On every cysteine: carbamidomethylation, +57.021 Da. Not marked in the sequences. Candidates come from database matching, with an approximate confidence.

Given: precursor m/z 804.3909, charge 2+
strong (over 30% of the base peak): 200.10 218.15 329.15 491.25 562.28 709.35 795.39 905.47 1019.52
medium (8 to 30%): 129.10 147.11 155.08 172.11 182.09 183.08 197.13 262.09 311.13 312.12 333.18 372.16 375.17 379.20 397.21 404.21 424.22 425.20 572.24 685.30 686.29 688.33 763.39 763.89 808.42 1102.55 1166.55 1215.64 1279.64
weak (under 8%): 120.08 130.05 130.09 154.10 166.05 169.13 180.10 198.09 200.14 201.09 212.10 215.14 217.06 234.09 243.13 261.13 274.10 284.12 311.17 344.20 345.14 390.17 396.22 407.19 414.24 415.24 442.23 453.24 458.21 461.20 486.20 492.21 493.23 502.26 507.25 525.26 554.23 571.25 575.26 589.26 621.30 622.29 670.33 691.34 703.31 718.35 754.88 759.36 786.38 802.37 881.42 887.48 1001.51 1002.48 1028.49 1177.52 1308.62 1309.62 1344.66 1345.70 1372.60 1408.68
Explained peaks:
m/z 147.11: y1
m/z 218.15: y2
m/z 333.18: y3
m/z 404.21: y4
m/z 491.25: y5
m/z 562.28: y6
m/z 709.35: y7
m/z 808.42: y8
m/z 905.47: y9
m/z 453.24: y9(2+)
m/z 1019.52: y10
m/z 1166.55: y11
m/z 1279.64: y12
m/z 1408.68: y13
m/z 200.10: b2
m/z 329.15: b3
m/z 442.23: b4
m/z 589.26: b5
m/z 703.31: b6
m/z 129.10: y1-18
m/z 130.09: y1-17
m/z 691.34: y7-18
m/z 1001.51: y10-18
m/z 1002.48: y10-17
m/z 1102.55: y11-64
m/z 575.26: y11-17(2+)
m/z 1215.64: y12-64
m/z 182.09: b2-18
m/z 183.08: b2-17
m/z 311.13: b3-18
m/z 312.12: b3-17
m/z 424.22: b4-18
m/z 425.20: b4-17
m/z 525.26: b5-64
m/z 571.25: b5-18
m/z 572.24: b5-17
m/z 685.30: b6-18
m/z 686.29: b6-17
m/z 881.42: b8-18
m/z 1028.49: b9-18
m/z 172.11: a2
m/z 414.24: a4
m/z 795.39: parent-18(2+)
m/z 169.13: PV-28 internal
m/z 197.13: PV internal
m/z 201.09: AE internal
m/z 212.10: NP internal
m/z 215.14: EI-28 internal
m/z 234.09: M[Oxidation]N-28 internal
m/z 243.13: EI internal
m/z 261.13: IM[Oxidation] internal
m/z 262.09: M[Oxidation]N internal
m/z 274.10: SAD internal
m/z 311.17: NPV internal
m/z 344.20: PVF internal
m/z 345.14: ASAD internal
m/z 372.16: EIM[Oxidation]-18 internal
m/z 375.17: IM[Oxidation]N internal
m/z 390.17: EIM[Oxidation] internal
m/z 415.24: PVFA internal
m/z 458.21: M[Oxidation]NPV internal
m/z 461.20: AEIM[Oxidation] internal
m/z 502.26: PVFAS internal
m/z 120.08: F immonium
Peptide call: QAEIM[Oxidation]NPVFASADAK
Probability correct: 99%
PTMs: oxidation on M5
Formula: C69H110N18O24S
Calculated monoisotopic mass: 1606.7661 Da
Precursor mass error: +0.7 ppm
Protein match: Enoyl-CoA hydratase (FRAAL3799, Q0RJ70)
Location: 223-237
Precursor neutral mass: 1606.767 Da
Residues whose order the peaks leave open: Q1-A2

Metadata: The biological source of the sample is Frankia alni ACN14a. Sample conditions: strain: ACN14a. Protease used: trypsin. Spectra from Q Exactive.